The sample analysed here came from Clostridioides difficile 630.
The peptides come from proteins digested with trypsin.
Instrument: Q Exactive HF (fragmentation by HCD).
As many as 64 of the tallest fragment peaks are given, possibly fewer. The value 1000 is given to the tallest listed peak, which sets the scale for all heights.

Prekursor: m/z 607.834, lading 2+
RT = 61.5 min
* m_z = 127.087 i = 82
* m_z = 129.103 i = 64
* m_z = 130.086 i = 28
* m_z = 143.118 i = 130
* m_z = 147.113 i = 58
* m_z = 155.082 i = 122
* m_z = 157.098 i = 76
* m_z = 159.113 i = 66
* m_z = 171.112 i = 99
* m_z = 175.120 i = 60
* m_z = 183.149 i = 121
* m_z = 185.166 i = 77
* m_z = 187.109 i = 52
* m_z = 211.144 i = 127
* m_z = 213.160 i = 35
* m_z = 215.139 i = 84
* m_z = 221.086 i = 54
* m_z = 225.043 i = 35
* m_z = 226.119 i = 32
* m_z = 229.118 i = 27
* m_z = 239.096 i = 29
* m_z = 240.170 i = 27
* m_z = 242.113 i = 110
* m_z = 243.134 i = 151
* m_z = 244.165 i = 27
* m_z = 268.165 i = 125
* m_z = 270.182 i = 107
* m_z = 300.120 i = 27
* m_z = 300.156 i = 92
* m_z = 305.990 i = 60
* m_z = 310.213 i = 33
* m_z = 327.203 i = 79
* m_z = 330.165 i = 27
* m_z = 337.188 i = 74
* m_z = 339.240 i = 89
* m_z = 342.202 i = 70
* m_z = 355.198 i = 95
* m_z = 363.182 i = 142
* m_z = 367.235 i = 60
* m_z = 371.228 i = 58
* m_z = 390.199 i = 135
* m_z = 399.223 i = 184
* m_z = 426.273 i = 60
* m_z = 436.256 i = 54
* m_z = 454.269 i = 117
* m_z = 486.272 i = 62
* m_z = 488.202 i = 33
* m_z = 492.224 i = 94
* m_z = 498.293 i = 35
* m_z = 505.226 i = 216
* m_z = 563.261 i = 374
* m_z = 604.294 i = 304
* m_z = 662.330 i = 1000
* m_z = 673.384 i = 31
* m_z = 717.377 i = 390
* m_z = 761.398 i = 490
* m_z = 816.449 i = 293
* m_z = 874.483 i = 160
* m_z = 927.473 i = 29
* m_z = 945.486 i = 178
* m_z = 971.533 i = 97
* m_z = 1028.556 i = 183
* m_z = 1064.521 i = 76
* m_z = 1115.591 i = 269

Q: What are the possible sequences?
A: VSGPLVVAEGMR, high, 99%

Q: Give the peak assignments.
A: internal GP-28 at 127.087, internal VA-28 at 143.118, internal GP at 155.082, a2 at 159.113, internal VA at 171.112, y1 at 175.120, internal PL-28 at 183.149, internal LV-28 at 185.166, b2 at 187.109, internal PL at 211.144, internal LV at 213.160, b3-18 at 226.119, internal SGP at 242.113, internal GPL at 268.165, internal VVA at 270.182, internal VAE at 300.156, internal PLV at 310.213, internal SGPL at 355.198, y3 at 363.182, internal GPLV at 367.235, internal VVAE at 399.223, a5 at 426.273, b5-18 at 436.256, b5 at 454.269, y9^2 at 486.272, y4 at 492.224, y5 at 563.261, y6 at 662.330, y7 at 761.398, y8 at 874.483, y9 at 971.533, y10 at 1028.556, y11 at 1115.591

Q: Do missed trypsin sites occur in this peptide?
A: No site was missed.

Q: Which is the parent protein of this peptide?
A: V-type ATP synthase alpha chain (atpA, Q184E7), residues 9 to 20.

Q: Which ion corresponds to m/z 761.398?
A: Identity of m/z 761.398: y7 - the last 7 residues (VVAEGMR), charge 1+.

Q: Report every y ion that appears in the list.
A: y1, y3, y4, y5, y6, y7, y8, y9, y10 and y11.